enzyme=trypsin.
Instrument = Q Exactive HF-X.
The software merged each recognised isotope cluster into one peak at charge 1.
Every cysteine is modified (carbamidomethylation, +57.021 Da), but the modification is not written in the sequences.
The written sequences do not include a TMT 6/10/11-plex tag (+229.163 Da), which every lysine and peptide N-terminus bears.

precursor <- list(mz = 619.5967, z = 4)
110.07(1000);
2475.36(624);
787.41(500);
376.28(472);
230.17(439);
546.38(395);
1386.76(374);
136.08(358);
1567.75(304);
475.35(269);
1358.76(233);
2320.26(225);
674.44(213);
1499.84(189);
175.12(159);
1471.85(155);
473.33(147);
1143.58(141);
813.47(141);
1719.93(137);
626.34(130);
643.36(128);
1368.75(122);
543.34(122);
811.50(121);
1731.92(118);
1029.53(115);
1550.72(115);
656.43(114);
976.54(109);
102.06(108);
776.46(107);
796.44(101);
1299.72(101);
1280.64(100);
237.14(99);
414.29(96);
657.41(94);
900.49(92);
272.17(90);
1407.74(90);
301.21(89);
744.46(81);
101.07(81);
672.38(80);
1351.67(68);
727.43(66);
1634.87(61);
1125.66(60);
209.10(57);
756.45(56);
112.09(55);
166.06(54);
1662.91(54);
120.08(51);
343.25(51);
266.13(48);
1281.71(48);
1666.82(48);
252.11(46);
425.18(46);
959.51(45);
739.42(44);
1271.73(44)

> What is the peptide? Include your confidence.
LSSARPGGLGSSSLYGLGASRPR, very strong, 99%

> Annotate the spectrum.
R-NH3 immonium at 112.09, Y immonium at 136.08, y1 at 175.12, whole tag at 230.17, y2 at 272.17, b1 at 343.25, y6-NH3 at 626.34, y6 at 643.36, b5-NH3 at 727.43, y7-NH3 at 739.42, b5 at 744.46, y7 at 756.45, y8-NH3 at 796.44, y8 at 813.47, y9-NH3 at 959.51, y9 at 976.54, b10 at 1125.66, a12 at 1271.73, b12-H2O at 1281.71, b12 at 1299.72, a13 at 1358.76, b13-H2O at 1368.75, b13 at 1386.76, y14 at 1407.74, a14 at 1471.85, b14 at 1499.84, y17 at 1634.87, b15 at 1662.91, b16 at 1719.93, y18 at 1731.92, p at 2475.36

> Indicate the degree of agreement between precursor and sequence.
The deviation from the calculated m/z of 619.5962 is +0.8 ppm.

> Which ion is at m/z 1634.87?
The m/z 1634.87 peak is y17, meaning the last 17 residues (GGLGSSSLYGLGASRPR), charge 1+.

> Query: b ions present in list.
b1, b5, b10, b12, b13, b14, b15 and b16.